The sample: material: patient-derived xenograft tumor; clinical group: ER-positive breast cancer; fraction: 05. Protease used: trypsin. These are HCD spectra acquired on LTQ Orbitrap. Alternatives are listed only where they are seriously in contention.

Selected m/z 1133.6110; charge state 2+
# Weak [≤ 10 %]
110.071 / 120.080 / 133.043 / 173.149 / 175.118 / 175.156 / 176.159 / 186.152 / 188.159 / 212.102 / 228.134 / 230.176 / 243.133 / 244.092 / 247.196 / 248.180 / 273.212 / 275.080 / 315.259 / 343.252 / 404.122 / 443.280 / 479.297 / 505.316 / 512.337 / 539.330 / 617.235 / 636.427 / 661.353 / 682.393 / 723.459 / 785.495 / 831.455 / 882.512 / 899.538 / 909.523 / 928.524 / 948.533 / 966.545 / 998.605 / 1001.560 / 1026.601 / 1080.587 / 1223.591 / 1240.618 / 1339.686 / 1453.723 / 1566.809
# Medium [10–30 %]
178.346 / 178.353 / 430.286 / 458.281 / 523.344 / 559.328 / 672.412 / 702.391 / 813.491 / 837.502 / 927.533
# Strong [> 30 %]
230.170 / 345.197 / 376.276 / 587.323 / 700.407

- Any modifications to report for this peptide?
  Yes, it is modified: a TMT 6/10/11-plex tag on the N-terminus, carbamidomethylation on C8 and a TMT 6/10/11-plex tag on K15.

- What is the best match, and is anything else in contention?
  [TMT6plex]-DLELINVC[Carbamidomethyl]NENSLFK[TMT6plex] (firm, 99%)

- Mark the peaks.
  * 120.08 = immonium F
* 133.04 = immonium C(cam)
* 228.13 = internal-IN
* 230.17 = whole tag
* 243.13 = internal-LE
* 244.09 = internal-NE
* 275.08 = internal-C[Carbamidomethyl]N
* 345.20 = b1
* 376.28 = y1
* 404.12 = internal-C[Carbamidomethyl]NE
* 430.29 = a2
* 458.28 = b2
* 523.34 = y2
* 559.33 = a3
* 587.32 = b3
* 636.43 = y3
* 672.41 = a4
* 682.39 = b4-H2O
* 700.41 = b4
* 723.46 = y4
* 785.50 = a5
* 813.49 = b5
* 837.50 = y5
* 899.54 = a6
* 909.52 = b6-H2O
* 927.53 = b6
* 948.53 = y6-H2O
* 966.55 = y6
* 998.61 = a7
* 1026.60 = b7
* 1080.59 = y7
* 1223.59 = y8-NH3
* 1240.62 = y8
* 1339.69 = y9
* 1453.72 = y10
* 1566.81 = y11

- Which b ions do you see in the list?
  b1, b2, b3, b4, b5, b6 and b7.

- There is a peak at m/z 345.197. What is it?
  You are looking at b1 at m/z 345.197, which corresponds to the first residue (D), charge 1+.

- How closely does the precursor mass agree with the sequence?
  The calculated m/z comes out at 1133.6113, for an error of -0.3 ppm.

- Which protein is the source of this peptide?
  Clathrin heavy chain 1 (CLTC, Q00610, Homo sapiens), residues 927 to 941 (other genes whose proteins hold it: 2).